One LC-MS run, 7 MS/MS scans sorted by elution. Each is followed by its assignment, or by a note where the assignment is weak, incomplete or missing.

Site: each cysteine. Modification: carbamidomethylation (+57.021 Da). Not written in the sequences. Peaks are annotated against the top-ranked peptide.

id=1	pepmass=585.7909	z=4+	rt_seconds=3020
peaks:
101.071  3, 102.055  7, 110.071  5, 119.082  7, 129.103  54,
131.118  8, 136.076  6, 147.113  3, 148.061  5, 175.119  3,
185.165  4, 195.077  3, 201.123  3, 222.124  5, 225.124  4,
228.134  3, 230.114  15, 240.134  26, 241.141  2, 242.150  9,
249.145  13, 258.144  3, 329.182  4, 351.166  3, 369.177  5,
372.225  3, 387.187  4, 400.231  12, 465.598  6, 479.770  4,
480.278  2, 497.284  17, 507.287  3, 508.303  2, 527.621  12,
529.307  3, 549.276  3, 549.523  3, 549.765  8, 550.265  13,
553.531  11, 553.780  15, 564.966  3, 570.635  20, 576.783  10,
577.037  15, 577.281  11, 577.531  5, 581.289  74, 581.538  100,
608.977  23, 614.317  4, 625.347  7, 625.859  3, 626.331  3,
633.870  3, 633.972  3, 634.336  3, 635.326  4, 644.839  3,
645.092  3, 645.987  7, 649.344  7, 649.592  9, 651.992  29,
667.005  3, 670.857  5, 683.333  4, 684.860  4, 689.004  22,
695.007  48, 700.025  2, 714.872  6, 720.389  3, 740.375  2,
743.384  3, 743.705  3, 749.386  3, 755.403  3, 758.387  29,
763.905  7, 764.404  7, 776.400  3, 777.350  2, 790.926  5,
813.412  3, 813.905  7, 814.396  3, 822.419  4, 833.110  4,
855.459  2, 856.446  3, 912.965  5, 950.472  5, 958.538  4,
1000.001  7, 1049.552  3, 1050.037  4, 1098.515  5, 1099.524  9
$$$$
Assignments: 175.119: y1 +R, 507.287: y8++, 633.870: y10++ +PR, 465.598: y11+++ +Q, 790.926: y13++ +GE, 527.621: y13+++, 855.459: y14++ +E, 570.635: y14+++, 912.965: y15++ +D, 608.977: y15+++, 651.992: y16+++ +E, 695.007: y17+++ +E, 553.531: y18++++ +K, 258.144: b2 +EK, 387.187: b3 +E, 508.303: y4-NH3, 625.347: y10-NH3++, 240.134: b2-H2O, 369.177: b3-H2O, 777.350: b13-H2O++, 102.055: a1, 581.289: precursor-H2O++++, 581.538: precursor-NH3++++, 101.071: Q immonium, 553.780: y18++++ isotope
Potential peptides:
1. EKEEDEGEQPRPFPFPRPR, high, 99%
Calculated monoisotopic mass: 2339.1295 Da
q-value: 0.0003

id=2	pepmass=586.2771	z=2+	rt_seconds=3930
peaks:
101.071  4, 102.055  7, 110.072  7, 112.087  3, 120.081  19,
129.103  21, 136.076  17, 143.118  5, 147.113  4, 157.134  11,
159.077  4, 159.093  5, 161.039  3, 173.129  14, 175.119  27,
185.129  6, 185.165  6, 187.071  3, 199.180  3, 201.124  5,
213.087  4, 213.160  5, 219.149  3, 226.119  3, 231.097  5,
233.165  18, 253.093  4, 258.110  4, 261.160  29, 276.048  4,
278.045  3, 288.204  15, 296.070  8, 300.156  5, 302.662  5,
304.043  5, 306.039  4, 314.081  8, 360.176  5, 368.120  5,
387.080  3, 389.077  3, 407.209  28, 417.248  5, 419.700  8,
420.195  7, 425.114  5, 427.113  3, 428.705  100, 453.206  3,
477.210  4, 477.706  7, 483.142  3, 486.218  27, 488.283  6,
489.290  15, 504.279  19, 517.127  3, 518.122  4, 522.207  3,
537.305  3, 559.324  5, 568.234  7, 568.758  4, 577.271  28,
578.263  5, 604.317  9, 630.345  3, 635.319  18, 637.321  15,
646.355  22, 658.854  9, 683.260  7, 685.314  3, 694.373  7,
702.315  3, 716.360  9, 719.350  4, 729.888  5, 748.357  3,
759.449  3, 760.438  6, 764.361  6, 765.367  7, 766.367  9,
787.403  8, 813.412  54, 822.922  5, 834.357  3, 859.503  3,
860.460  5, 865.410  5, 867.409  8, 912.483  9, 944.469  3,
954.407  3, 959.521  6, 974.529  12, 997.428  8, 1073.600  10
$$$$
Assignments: 175.119: y1 +R, 489.290: y4 +GTR, 604.317: y5 +D, 302.662: y5++, 719.350: y6 +D, 360.176: y6++, 428.705: y7++ +H, 486.218: y8++ +D, 201.124: b2 +SI, 453.206: b4 +DH, 568.234: b5 +D, 683.260: b6 +D, 997.428: b9 +GTR, 702.315: y6-NH3, 419.700: y7-H2O++, 420.195: y7-NH3++, 954.407: y8-NH3, 477.210: y8-H2O++, 477.706: y8-NH3++, 173.129: a2, 577.271: precursor-H2O++, 368.120: DHD internal, 110.072: H immonium, 112.087: R-NH3 immonium
Potential peptides:
1. SIDHDDGTRR, high, 99%
Calculated monoisotopic mass: 1170.5378 Da
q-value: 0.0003

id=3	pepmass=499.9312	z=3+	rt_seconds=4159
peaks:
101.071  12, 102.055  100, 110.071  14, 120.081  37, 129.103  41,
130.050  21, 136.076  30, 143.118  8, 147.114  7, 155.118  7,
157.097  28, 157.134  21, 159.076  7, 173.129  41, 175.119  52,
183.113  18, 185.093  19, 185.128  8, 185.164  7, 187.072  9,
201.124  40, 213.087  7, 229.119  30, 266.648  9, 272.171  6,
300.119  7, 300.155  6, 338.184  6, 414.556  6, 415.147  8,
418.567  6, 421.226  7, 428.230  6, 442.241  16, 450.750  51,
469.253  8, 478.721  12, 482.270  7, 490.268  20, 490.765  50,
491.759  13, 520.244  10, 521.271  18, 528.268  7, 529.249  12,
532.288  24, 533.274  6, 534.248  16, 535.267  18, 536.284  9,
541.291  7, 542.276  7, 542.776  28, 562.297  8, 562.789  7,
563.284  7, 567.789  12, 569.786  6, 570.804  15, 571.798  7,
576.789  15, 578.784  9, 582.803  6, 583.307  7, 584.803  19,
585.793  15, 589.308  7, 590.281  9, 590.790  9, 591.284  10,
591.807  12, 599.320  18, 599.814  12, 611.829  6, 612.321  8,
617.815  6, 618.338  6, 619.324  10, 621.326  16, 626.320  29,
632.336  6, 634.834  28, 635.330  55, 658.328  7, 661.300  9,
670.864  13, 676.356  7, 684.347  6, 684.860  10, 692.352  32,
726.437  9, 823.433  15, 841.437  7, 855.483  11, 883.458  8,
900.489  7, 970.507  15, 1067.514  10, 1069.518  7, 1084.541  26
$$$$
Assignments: 175.119: y1 +R, 338.184: y2 +Y, 726.437: y5 +FKL, 855.483: y6 +E, 970.507: y7 +D, 1084.541: y8 +N, 542.776: y8++, 599.320: y9++ +I, 634.834: y10++ +A, 692.352: y11++ +D, 229.119: b2 +LD, 300.155: b3 +A, 1067.514: y8-NH3, 626.320: y10-NH3++, 571.798: b10-NH3++, 201.124: a2, 520.244: DEFK internal, 102.055: E immonium, 120.081: F immonium, 136.076: Y immonium, 635.330: y10++ isotope
Potential peptides:
1. LDAINDEFKLYR via the M+1 peak, high, 99%
Calculated monoisotopic mass: 1495.7671 Da
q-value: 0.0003

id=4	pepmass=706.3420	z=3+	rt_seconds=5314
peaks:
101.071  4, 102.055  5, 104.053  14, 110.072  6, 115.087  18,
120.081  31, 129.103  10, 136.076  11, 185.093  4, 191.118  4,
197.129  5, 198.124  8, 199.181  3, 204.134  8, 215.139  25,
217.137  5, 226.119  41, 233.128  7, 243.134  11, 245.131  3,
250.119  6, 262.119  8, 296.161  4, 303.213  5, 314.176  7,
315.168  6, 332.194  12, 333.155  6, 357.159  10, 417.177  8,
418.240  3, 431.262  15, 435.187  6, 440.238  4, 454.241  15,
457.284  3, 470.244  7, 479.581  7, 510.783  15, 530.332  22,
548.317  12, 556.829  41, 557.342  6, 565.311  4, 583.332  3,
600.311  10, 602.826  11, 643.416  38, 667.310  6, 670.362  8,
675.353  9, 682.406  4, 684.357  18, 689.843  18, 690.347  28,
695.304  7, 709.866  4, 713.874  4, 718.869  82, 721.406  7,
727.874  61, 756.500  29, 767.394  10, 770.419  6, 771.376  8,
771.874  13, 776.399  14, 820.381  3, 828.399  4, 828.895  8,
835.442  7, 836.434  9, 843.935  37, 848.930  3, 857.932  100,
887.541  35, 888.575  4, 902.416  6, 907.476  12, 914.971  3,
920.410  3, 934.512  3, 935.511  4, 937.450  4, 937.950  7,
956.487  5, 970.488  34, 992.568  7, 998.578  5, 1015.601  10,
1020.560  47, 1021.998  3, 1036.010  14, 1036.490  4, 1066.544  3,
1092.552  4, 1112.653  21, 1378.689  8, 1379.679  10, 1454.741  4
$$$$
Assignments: 303.213: y2 +RK, 418.240: y3 +D, 565.311: y4 +F, 721.406: y6 +GV, 836.434: y7 +N[+0.9840], 935.511: y8 +V, 1066.544: y9 +M, 1379.679: y12 +PSE, 690.347: y12++, 771.874: y13++ +Y, 828.895: y14++ +N, 902.416: y15++ +F, 937.950: y16++ +A, 243.134: b2 +EL, 314.176: b3 +A, 129.103: y1-H2O, 820.381: y14-NH3++, 296.161: b3-H2O, 102.055: a1, 215.139: a2, 104.053: M immonium, 120.081: F immonium, 136.076: Y immonium
Potential peptides:
1. ELAFNYPSEMVN[+0.9840]GVFDRK, fairly high, 95%
Calculated monoisotopic mass: 2115.9935 Da
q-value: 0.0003

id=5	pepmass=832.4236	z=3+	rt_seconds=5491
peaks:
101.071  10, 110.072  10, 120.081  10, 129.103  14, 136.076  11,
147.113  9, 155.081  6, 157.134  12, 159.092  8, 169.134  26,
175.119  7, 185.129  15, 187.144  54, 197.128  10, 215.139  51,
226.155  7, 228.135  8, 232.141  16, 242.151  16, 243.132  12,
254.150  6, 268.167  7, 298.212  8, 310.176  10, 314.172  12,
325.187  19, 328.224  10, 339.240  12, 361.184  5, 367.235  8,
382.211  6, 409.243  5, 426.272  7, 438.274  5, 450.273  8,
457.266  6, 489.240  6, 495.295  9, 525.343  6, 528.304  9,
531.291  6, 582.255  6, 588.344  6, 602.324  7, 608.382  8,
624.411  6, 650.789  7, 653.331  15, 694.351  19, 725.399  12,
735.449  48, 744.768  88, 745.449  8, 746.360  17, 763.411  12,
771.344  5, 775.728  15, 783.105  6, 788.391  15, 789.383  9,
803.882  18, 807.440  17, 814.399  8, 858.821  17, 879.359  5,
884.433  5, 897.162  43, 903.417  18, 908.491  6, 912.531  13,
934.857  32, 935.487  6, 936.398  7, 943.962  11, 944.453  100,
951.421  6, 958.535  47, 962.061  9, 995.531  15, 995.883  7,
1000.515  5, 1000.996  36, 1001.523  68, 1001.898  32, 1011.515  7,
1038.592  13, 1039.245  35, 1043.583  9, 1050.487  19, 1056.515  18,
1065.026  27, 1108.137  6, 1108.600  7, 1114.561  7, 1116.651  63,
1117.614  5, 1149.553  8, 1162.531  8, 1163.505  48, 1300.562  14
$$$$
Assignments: 175.119: y1 +R, 951.421: y8, 1163.505: y10 +PN[+0.9840], 582.255: y10++, 1300.562: y11 +H, 650.789: y11++, 814.399: y14++ +TLL, 944.453: y16++ +PY, 1000.996: y17++ +L, 1065.026: y18++ +Q, 1114.561: y19++ +V, 775.728: y20+++ +P, 268.167: b3 +LGP, 367.235: b4 +V, 495.295: b5 +Q, 608.382: b6 +L, 1056.515: y18-NH3++, 807.440: b15-H2O++, 339.240: a4, 254.150: GPV internal, 325.187: PVQ internal, 328.224: TLL internal, 382.211: GPVQ internal, 438.274: PVQL internal, 588.344: PYTLL internal, 725.399: PYTLLH internal, 101.071: Q immonium, 110.072: H immonium, 136.076: Y immonium
Potential peptides:
1. LGPVQLPYTLLHPN[+0.9840]SEEGLTCR, fairly high, 85%
2. none of these, very low, 15%
Calculated monoisotopic mass: 2494.2526 Da
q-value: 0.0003

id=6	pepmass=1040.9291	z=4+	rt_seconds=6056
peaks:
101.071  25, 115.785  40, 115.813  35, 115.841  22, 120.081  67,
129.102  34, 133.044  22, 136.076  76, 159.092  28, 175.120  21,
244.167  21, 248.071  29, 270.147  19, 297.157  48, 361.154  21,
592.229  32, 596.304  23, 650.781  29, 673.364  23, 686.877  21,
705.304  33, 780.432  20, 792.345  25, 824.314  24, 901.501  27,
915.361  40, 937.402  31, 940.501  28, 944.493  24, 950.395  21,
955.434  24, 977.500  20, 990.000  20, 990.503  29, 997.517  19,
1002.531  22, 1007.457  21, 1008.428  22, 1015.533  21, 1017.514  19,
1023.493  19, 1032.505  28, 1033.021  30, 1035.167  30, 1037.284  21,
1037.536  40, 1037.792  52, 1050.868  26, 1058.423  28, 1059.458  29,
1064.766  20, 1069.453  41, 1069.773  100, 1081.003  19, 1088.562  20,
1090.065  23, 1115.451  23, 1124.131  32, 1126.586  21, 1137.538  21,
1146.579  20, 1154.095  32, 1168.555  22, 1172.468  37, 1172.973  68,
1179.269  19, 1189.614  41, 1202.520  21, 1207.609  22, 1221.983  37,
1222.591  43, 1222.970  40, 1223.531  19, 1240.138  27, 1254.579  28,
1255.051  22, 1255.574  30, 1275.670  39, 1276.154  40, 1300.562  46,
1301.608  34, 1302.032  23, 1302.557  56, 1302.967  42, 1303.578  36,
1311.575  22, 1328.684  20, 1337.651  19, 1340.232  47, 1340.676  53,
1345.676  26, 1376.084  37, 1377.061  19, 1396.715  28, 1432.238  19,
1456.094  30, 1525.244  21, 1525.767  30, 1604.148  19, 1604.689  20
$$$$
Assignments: 915.361: y8, 1300.562: y11 +PCK, 650.781: y11++, 950.395: y15++, 1058.423: y17++ +TD, 1172.468: y19++ +DI, 1221.983: y20++ +V, 1302.032: y21++ +C, 1069.453: y26+++, 248.071: b2 +SC, 361.154: b3 +I, 592.229: b5 +CA, 705.304: b6 +L, 792.345: b7 +S, 937.402: b8-H2O, 297.157: PAQ internal, 101.071: Q immonium, 120.081: F immonium, 133.044: C(cam) immonium, 136.076: Y immonium, 1172.973: y19++ isotope
Potential peptides:
1. SCICALSYPAQCFCVDITDFCYEPCKPS[-18.0106]EDDKEN, very low, 15%
2. SCICALSYPAQCFCVDITDFCYEPCKPSED[-18.0106]DKEN, very low, 5%
3. SCICALSYPAQCFCVDITDFCYEPCKPSEDD[-18.0106]KEN, very low, 5%
4. SCICALSYPAQCFCVDITDFCYEPCKPSEDDKE[-18.0106]N, very low, 5%
5. none of these, medium, 70%
These differ only in where the modification sits.

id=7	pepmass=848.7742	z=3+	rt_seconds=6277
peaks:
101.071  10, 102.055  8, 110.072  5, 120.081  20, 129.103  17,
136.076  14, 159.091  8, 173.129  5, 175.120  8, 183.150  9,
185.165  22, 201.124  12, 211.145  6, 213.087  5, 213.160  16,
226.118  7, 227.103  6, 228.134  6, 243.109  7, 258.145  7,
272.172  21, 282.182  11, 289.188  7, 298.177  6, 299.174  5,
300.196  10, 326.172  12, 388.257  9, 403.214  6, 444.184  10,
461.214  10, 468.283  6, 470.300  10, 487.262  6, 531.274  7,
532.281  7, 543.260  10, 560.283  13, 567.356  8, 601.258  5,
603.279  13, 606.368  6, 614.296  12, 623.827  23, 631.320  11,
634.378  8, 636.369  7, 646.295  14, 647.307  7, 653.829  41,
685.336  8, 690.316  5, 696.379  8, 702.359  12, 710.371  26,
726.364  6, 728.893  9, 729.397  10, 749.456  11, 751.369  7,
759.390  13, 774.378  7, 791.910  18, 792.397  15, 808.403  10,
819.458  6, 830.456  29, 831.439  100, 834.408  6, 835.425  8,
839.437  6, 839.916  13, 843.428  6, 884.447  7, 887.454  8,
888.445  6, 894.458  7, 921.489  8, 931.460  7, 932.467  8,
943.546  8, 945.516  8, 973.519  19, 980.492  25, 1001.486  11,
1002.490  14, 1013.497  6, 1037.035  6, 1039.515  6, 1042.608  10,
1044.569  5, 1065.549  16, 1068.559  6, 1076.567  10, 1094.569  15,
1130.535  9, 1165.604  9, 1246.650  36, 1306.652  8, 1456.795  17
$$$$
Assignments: 175.120: y1 +R, 834.408: y7, 531.274: y9++ +NL, 646.295: y11++ +DD, 751.369: y13++ +PL, 943.546: b8, 1042.608: b9 +V, 702.359: y6-H2O, 791.910: y14-H2O++, 792.397: y14-NH3++, 1068.559: b19-NH3++, 120.081: F immonium
Potential peptides:
1. VFVRVDLNVPLDDNLNITDDTR via the M+1 peak, very low, 25%
2. none of these, medium, 75%

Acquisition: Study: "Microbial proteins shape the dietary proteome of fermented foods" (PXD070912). The protein sample was treated with trypsin for digestion. The instrument in this experiment was Orbitrap Exploris 480; ions were fragmented by HCD.